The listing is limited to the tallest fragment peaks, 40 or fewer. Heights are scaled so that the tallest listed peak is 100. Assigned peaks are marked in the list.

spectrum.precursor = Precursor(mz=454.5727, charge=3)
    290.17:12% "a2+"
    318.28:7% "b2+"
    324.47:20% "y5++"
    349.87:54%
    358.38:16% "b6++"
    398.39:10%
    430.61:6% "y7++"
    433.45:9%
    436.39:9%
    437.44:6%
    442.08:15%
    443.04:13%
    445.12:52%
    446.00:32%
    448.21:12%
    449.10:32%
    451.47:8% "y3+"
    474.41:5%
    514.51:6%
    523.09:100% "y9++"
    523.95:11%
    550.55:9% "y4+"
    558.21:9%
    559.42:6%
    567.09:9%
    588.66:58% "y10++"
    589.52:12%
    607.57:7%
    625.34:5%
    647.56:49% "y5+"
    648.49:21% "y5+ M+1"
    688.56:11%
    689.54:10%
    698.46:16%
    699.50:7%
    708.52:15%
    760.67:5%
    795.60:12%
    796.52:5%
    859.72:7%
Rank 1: WMGKPDPVIYR 0.99
Chemical formula: C64H96N16O15S | Theoretical neutral mass: 1360.6962 Da | Precursor error: +0.1 ppm | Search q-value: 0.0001 | Measured neutral mass: 1360.696 Da

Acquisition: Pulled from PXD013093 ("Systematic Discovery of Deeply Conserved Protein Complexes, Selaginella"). This one is from Selaginella moellendorffii. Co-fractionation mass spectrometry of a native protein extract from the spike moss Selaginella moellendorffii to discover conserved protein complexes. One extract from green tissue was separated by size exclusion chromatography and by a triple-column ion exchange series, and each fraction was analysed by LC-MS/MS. Conditions of this sample: run type: fraction series; material: green tissue; extract: native protein extract, size exclusion chromatography; fraction: SEC fraction 26. The proteins underwent trypsin digestion. Mass spectrometer: Orbitrap Fusion Lumos. Fragments were measured at unit resolution, so match them within 0.5 m/z.